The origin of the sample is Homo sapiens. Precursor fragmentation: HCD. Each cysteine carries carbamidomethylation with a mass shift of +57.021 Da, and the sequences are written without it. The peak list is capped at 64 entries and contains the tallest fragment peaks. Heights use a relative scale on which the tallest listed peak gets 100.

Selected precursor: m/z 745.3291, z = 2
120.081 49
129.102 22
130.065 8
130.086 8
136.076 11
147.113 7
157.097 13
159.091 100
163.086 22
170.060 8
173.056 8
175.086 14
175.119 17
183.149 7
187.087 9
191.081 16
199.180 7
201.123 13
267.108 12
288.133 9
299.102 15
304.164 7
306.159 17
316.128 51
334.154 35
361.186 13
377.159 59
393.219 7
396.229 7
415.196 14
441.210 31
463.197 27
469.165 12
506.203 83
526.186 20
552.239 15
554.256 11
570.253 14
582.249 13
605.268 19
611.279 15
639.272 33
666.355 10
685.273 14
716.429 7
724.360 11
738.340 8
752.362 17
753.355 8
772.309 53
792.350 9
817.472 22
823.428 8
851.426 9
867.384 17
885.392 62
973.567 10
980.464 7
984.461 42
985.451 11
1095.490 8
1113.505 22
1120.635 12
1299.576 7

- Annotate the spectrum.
  441.210 [y4] | 570.253 [y5] | 685.273 [y6] | 772.309 [y7] | 885.392 [y8] | 984.461 [y9] | 1113.505 [y10] | 1299.576 [y11] | 191.081 [b1] | 377.159 [b2] | 506.203 [b3] | 605.268 [b4] | 552.239 [y5-H2O] | 867.384 [y8-H2O] | 1095.490 [y10-H2O] | 163.086 [a1] | 201.123 [internal IS] | 267.108 [internal EH] | 288.133 [internal WE-CO] | 316.128 [internal WE] | 415.196 [internal WEV] | 469.165 [internal SDEH] | 120.081 [imm F] | 159.091 [imm W]

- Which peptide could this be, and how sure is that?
  1. (+43.01)-FWEVISDEHGID	almost certain, 99%

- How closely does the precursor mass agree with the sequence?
  Against the calculated m/z of 745.3333, the error is -5.7 ppm.

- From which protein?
  Tubulin beta-3 chain (TUBB3, Q13509), residues 20 to 31 (shared; other genes: 6).